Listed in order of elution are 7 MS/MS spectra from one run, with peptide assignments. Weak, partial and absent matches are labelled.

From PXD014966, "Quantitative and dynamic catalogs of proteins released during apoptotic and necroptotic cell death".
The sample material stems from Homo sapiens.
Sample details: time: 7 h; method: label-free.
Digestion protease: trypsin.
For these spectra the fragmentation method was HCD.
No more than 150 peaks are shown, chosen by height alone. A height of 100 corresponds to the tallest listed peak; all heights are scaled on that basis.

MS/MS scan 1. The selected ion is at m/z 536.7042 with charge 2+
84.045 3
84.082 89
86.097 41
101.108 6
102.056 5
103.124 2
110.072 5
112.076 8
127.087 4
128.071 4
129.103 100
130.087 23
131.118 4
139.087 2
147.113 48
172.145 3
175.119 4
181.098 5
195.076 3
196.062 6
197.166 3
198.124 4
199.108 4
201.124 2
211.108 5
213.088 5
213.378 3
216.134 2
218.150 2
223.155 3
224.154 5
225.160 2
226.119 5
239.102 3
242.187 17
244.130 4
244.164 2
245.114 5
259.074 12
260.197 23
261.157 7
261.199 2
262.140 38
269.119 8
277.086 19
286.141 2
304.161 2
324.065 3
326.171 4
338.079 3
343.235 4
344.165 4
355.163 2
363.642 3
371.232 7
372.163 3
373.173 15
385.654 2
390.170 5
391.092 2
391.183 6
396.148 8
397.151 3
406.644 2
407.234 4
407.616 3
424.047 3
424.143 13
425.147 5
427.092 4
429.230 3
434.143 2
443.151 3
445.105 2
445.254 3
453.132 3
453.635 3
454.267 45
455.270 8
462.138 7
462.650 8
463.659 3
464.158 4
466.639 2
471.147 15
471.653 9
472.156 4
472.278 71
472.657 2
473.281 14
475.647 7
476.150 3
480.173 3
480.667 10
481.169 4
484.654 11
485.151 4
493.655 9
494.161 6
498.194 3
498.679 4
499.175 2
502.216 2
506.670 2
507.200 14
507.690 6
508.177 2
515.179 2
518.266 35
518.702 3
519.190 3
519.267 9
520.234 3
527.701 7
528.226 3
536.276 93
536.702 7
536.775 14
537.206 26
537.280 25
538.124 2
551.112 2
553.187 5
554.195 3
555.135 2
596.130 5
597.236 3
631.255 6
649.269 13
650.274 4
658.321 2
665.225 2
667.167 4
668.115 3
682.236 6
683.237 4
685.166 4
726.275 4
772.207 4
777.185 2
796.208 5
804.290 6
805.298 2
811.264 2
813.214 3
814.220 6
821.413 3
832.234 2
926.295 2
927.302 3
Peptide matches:
1) LKEEEEDK with an iron(III) ion in place of three protons (+52.911 Da) (unlocalised): 90%
Labelled peaks: 129.103 y1-H2O; 84.082 imm(K-NH3); 147.113 y1; 86.097 imm(L/I); 262.140 y2; 130.087 y1-NH3; 242.187 b2; 373.173 y3-H2O; 424.143 b3; 649.269 y5; 396.148 a3; 527.701 prec-H2O²⁺; 631.255 y5-H2O; 391.183 y3; 682.236 b5; 101.108 imm(K); 102.056 imm(E); 245.114 y2-NH3; 425.147 b3 13C; 553.187 b4; 244.130 y2-H2O; 683.237 b5 13C; 650.274 y5 13C; 554.195 b4 13C; 520.234 y4; 84.045 imm(E-H2O); 480.173 y7²⁺; 463.659 b7²⁺; 927.302 b7 13C; 397.151 a3 13C; 813.214 y6-H2O; 225.160 b2-NH3; 811.264 b6; 502.216 y4-H2O; 926.295 b7

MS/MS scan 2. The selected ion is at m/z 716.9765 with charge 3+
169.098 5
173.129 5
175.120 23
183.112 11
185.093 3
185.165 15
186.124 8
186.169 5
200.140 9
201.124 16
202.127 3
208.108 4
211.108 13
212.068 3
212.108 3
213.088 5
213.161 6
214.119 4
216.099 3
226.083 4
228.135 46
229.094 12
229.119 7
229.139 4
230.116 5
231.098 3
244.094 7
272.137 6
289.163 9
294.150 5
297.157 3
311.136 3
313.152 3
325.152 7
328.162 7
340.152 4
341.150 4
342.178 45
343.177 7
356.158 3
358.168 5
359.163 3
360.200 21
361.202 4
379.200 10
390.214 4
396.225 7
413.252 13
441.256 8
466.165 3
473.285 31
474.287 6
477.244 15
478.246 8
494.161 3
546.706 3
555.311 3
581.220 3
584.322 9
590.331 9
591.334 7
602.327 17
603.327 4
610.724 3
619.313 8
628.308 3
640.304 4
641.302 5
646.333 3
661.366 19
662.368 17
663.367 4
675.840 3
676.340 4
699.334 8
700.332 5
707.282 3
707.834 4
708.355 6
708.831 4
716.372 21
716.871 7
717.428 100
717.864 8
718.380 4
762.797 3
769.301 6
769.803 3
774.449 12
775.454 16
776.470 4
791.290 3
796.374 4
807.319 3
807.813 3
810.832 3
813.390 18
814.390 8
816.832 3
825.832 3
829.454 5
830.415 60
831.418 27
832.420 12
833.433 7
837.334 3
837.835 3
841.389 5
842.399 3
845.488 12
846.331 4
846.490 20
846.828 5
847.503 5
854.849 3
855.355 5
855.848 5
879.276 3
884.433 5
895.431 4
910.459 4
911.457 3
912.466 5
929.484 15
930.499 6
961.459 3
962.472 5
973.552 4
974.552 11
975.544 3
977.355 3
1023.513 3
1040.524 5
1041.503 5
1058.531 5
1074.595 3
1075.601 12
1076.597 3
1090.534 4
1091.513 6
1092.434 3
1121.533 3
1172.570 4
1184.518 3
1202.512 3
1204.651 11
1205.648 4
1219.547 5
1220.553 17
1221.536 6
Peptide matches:
1) INNVPAEGENEVNNELANR plus an iron(III) ion in place of three protons (+52.911 Da), site not determined: 90%
Labelled peaks: 830.415 y7; 228.135 b2; 342.178 b3; 473.285 y4; 831.418 y7 13C; 175.120 y1; 360.200 y3; 813.390 y7-NH3; 602.327 y5; 201.124 int. EV-CO; 929.484 y8; 211.108 b2-NH3; 229.094 int. NN; 832.420 y7 13C2; 289.163 y2; 200.140 a2; 584.322 y5-H2O; 814.390 y7-NH3 13C; 186.124 int. NV-CO; 325.152 b3-NH3; 229.119 int. EV; 328.162 int. NNV; 244.094 int. EN; 474.287 y4 13C; 272.137 y2-NH3; 1040.524 y9-H2O; 169.098 int. PA; 846.828 y15-NH3²⁺ 13C; 1058.531 y9; 1041.503 y9-NH3; 855.355 y15²⁺ 13C; 226.083 int. EN-H2O; 603.327 y5 13C; 846.331 y15-NH3²⁺; 214.119 int. NV; 361.202 y3 13C; 1172.570 y10; 229.139 b2 13C; 202.127 int. EV-CO 13C; 854.849 y15²⁺; 791.290 b7; 977.355 b9; 216.099 int. EN-CO

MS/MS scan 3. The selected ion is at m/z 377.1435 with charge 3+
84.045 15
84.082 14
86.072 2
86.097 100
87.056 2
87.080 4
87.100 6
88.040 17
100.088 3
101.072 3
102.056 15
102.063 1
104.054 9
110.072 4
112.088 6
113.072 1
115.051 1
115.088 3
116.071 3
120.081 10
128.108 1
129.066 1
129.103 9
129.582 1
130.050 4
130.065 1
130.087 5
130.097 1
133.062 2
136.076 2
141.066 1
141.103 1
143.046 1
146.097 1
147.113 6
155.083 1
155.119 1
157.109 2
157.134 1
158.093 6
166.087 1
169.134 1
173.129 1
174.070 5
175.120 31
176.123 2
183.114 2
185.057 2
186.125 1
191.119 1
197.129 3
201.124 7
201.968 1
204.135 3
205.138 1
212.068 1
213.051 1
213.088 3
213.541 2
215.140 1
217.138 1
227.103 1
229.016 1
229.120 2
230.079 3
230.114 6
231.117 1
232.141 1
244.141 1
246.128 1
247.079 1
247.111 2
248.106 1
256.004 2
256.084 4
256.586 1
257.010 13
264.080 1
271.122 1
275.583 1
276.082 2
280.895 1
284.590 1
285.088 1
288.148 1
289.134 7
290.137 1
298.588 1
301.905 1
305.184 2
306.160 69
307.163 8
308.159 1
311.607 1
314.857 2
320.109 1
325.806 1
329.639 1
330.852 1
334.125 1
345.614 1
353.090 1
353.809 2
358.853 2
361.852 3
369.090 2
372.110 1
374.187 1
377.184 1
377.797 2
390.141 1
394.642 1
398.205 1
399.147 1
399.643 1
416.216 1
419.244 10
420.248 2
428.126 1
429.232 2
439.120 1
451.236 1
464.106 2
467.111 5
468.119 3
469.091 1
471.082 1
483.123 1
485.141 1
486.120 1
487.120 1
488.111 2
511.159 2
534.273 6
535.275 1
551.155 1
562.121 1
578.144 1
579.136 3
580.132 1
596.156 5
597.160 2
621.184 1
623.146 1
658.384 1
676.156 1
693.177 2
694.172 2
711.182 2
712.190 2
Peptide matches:
1) DNLAEDIMR with an iron(III) ion in place of three protons (+52.911 Da) (unlocalised): 90%
Labelled peaks: 86.097 imm(L/I); 306.160 y2; 175.120 y1; 88.040 imm(D); 84.045 imm(E-H2O); 102.056 imm(E); 419.244 y3; 104.054 imm(M); 307.163 y2 13C; 289.134 y2-NH3; 201.124 int. DI-CO; 112.088 imm(R-NH3); 158.093 y1-NH3; 534.273 y4; 87.100 imm(L/I) 13C; 467.111 b4; 596.156 b5; 468.119 b4 13C; 229.120 int. DI; 597.160 b5 13C; 420.248 y3 13C; 87.056 imm(N); 711.182 b6; 693.177 b6-H2O; 157.109 y1-H2O; 176.123 y1 13C; 712.190 b6 13C; 578.144 b5-H2O; 535.275 y4 13C; 288.148 y2-H2O; 290.137 y2-NH3 13C

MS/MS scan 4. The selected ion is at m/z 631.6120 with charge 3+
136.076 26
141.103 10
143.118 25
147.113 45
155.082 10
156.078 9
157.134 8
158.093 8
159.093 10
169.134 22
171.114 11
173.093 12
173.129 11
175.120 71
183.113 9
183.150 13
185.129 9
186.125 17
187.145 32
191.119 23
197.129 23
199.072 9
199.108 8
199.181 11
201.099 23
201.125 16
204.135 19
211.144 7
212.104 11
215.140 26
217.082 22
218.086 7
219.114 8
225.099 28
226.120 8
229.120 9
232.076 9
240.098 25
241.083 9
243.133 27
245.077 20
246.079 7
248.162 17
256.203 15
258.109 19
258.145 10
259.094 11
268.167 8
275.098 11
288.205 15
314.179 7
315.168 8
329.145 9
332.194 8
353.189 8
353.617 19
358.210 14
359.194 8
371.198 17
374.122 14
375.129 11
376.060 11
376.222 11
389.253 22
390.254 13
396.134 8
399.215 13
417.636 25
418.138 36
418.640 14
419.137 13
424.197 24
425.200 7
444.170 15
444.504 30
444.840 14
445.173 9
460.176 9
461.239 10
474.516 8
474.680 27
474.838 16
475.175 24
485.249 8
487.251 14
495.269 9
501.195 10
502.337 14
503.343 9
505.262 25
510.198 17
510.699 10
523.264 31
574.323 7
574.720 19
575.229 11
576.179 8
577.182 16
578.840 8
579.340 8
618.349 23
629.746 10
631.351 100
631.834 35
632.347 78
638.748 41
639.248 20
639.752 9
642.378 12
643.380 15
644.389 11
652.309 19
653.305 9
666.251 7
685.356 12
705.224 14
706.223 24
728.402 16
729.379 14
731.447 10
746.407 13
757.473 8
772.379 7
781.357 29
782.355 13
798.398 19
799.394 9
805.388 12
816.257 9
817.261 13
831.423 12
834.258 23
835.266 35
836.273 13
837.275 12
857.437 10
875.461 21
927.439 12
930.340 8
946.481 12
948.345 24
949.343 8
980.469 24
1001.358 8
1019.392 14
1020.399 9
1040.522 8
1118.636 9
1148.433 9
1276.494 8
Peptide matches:
1) HSQAVEELAEQLEQTK with an iron(III) ion in place of three protons (+52.911 Da) (unlocalised): 90%
Labelled peaks: 147.113 y1; 523.264 b5; 225.099 b2; 505.262 y4; 417.636 b7²⁺; 424.197 b4; 618.349 y5; 834.258 b7; 875.461 y7; 248.162 y2; 728.402 y6-H2O; 487.251 y4-H2O; 729.379 y6-NH3; 705.224 b6; 358.210 y3-H2O; 746.407 y6; 946.481 y8; 376.222 y3; 857.437 y7-H2O; 495.269 a5; 816.257 b7-H2O; 329.145 int. AEQ; 1001.358 b9-NH3; 359.194 y3-NH3; 425.200 b4 13C

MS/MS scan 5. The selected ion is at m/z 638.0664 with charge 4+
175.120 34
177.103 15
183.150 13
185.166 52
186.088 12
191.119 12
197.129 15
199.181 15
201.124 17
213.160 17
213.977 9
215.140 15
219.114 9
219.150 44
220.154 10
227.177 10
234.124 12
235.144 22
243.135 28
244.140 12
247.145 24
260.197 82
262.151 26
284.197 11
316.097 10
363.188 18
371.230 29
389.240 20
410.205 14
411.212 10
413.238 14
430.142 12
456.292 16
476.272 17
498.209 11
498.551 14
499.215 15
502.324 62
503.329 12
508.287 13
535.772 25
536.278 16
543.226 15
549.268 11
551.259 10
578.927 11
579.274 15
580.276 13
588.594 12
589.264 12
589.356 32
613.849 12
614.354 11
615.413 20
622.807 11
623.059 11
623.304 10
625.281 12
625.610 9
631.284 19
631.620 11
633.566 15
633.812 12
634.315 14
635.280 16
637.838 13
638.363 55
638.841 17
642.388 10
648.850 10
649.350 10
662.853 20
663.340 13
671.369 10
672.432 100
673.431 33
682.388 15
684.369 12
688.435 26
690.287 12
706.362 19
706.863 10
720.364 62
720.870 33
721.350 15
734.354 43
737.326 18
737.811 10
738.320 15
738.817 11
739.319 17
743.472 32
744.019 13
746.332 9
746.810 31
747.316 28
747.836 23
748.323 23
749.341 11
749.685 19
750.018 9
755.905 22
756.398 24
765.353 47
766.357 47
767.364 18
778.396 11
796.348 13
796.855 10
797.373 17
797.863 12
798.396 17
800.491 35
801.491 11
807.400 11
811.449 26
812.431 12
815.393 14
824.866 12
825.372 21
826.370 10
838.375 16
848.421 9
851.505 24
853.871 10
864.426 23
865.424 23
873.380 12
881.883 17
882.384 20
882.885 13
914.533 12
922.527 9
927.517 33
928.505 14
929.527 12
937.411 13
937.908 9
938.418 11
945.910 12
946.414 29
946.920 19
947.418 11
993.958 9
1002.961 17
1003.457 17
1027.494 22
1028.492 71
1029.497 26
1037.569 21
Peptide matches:
1) IVSRPEELREDDVGTGAGLLEIK, carrying an iron(III) ion in place of three protons (+52.911 Da) at an undetermined site: 90%
Labelled peaks: 672.432 y6; 260.197 y2; 502.324 y4; 185.166 a2; 800.491 y8; 673.431 y6 13C; 743.472 y7; 746.810 b12²⁺; 371.230 y3-H2O; 747.316 b12²⁺ 13C; 811.449 b7; 825.372 b14²⁺ 13C; 662.853 b11²⁺; 615.413 y5; 389.240 y3; 213.160 b2; 456.292 b4; 633.566 prec-H2O⁴⁺; 682.388 b6; 413.238 int. GLLE; 796.348 b13²⁺; 633.812 prec-NH3⁴⁺; 503.329 y4 13C; 186.088 int. GAG; 824.866 b14²⁺; 801.491 y8 13C; 498.209 b12³⁺; 284.197 int. GLL; 796.855 b13²⁺ 13C; 737.811 b12-H2O²⁺

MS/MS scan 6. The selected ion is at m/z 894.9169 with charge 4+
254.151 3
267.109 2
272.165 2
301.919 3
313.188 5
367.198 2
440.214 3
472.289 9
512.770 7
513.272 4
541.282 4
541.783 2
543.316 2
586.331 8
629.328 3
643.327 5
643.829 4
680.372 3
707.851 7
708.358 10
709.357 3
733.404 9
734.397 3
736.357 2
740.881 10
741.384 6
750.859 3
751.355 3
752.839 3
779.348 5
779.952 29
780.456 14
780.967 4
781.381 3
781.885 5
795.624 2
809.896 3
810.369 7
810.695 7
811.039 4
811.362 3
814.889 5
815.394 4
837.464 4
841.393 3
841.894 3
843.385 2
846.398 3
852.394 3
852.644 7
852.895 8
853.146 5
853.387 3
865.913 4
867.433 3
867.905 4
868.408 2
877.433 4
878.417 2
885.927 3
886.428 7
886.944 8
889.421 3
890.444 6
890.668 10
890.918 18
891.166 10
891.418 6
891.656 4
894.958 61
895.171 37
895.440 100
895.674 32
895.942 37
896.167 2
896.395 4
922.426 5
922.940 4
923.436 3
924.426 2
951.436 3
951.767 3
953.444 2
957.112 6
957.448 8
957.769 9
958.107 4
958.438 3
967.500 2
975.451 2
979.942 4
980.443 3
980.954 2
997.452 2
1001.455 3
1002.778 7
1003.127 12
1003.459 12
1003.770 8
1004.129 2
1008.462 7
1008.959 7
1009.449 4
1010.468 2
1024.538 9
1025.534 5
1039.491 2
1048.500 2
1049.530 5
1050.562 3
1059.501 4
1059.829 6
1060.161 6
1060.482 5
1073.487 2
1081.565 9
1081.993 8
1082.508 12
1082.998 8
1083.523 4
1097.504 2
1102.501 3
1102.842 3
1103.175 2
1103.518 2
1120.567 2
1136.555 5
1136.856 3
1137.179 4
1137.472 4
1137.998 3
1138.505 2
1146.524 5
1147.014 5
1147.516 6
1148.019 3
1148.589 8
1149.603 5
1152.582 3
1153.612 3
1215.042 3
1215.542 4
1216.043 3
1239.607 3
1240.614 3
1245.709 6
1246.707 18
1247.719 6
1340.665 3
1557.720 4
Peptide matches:
1) GLTEGLHGFHVHEFGDNTAGC[+57.0215]TSAGPH[+57.0215]FNPLSR: 75%
Labelled peaks: 890.918 prec-NH3⁴⁺ 13C; 890.668 prec-NH3⁴⁺; 891.166 prec-NH3⁴⁺ 13C2; 708.358 b7; 472.289 y4; 733.404 y6; 1081.565 y9; 1024.538 y8; 852.895 y31⁴⁺ 13C2; 957.448 y26³⁺ 13C; 586.331 y5; 1148.589 b11; 1081.993 y20²⁺; 1008.959 y19²⁺ 13C; 707.851 b13²⁺; 852.644 y31⁴⁺ 13C; 1008.462 y19²⁺; 512.770 y8²⁺; 810.369 y22³⁺; 1002.778 y27³⁺; 891.418 prec-NH3⁴⁺ 13C3; 1060.161 y29³⁺ 13C2; 1059.829 y29³⁺ 13C; 957.112 y26³⁺; 1049.530 b10; 853.146 y31⁴⁺ 13C3; 1146.524 y21²⁺; 643.327 b12²⁺; 814.889 y15²⁺; 922.426 y17²⁺; 1025.534 y8 13C; 781.885 b14²⁺ 13C; 541.282 y9²⁺; 815.394 y15²⁺ 13C; 1215.542 y22²⁺ 13C; 1059.501 y29³⁺; 979.942 y18²⁺; 643.829 b12²⁺ 13C; 513.272 y8²⁺ 13C; 1557.720 y14; 980.443 y18²⁺ 13C; 1239.607 y11; 852.394 y31⁴⁺; 750.859 y13²⁺; 781.381 b14²⁺; 1215.042 y22²⁺; 1152.582 y10; 1102.842 y30³⁺ 13C; 254.151 b3-H2O; 1216.043 y22²⁺ 13C2; 1102.501 y30³⁺; 680.372 a7; 709.357 b7 13C; 1240.614 y11 13C; 1137.998 y21-NH3²⁺; 440.214 b5-H2O; 751.355 y13²⁺ 13C; 809.896 b15²⁺; 1001.455 b19-H2O²⁺; 1340.665 y12; 924.426 b17²⁺; 1103.518 y30³⁺ 13C3; 272.165 b3; 1010.468 b19²⁺; 843.385 y23³⁺; 1073.487 y20-NH3²⁺; 541.783 y9²⁺ 13C; 367.198 y6²⁺; 1103.175 y30³⁺ 13C2; 1138.505 y21-NH3²⁺ 13C; 267.109 int. HE; 980.954 y18²⁺ 13C2

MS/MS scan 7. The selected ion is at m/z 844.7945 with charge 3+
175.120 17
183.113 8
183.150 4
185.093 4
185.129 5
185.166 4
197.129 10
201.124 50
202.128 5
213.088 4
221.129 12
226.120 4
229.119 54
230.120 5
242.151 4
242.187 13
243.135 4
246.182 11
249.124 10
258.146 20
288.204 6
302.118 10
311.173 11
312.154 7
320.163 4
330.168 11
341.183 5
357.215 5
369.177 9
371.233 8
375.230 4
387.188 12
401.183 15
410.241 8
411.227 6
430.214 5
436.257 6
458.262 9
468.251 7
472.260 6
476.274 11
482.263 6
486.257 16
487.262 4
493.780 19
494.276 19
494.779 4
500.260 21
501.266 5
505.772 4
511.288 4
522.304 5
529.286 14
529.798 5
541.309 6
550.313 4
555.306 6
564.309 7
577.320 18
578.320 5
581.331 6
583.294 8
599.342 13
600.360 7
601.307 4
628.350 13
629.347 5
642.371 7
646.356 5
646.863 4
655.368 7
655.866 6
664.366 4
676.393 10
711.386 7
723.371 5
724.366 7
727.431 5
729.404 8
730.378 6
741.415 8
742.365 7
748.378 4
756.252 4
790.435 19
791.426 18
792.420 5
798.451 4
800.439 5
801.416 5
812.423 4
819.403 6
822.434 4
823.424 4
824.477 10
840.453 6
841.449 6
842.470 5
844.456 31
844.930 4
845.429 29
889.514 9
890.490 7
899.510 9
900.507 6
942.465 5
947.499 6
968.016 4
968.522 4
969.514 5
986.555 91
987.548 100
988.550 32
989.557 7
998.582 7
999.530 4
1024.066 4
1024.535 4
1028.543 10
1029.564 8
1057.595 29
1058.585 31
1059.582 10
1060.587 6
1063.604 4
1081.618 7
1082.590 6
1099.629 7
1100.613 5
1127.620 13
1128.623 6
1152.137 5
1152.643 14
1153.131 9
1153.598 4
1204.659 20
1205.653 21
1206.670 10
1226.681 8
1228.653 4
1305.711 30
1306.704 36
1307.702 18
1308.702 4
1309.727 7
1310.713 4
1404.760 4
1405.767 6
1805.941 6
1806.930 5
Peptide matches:
1) VETGVLKPGM[+15.9949]VVTFAPVN[+0.9840]VTTEVK: 80%
2) VETGVLKP[+15.9949]GMVVTFAPVN[+0.9840]VTTEVK: 5%
Labelled peaks (top candidate): 987.548 y9; 229.119 b2; 201.124 a2; 1306.704 y12; 988.550 y9 13C; 1058.585 y10; 1205.653 y11; 500.260 int. PGM[+15.9949]VV; 258.146 int. TGV; 494.276 y9²⁺; 577.320 y5; 791.426 y7; 1307.702 y12 13C; 486.257 b5; 1152.643 y22²⁺; 242.187 int. LK; 1127.620 b11; 599.342 b6; 221.129 int. TF-CO; 387.188 b4; 246.182 y2; 330.168 b3; 476.274 y4; 1059.582 y10 13C; 676.393 y6; 197.129 int. PV; 824.477 b8; 249.124 int. TF; 1028.543 b10; 302.118 int. PGM[+15.9949]; 369.177 b4-H2O; 458.262 y4-H2O; 729.404 b14-NH3²⁺; 1226.681 b12; 371.233 int. TGVL; 1099.629 a11; 564.309 b11²⁺; 1309.727 b13-H2O; 989.557 y9 13C2; 312.154 b3-H2O; 468.251 b5-H2O; 655.368 b13-H2O²⁺; 890.490 y8; 1128.623 b11 13C; 1060.587 y10 13C2; 1405.767 y13; 555.306 b11-H2O²⁺; 655.866 b13-H2O²⁺ 13C; 581.331 b6-H2O; 411.227 int. PVN[+0.9840]V; 1805.941 y17; 578.320 y5 13C; 501.266 int. PGM[+15.9949]VV 13C; 230.120 b2 13C; 202.128 a2 13C; 430.214 int. KPGM[+15.9949]; 727.431 b7; 357.215 y3-H2O; 1806.930 y17 13C; 969.514 y9-H2O; 529.798 y10²⁺; 601.307 int. PGM[+15.9949]VVT; 320.163 int. TFA; 664.366 b13²⁺; 1308.702 y12 13C2; 487.262 b5 13C; 505.772 b10-H2O²⁺; 1024.066 y19²⁺; 1310.713 b13-NH3; 494.779 y9²⁺ 13C; 375.230 y3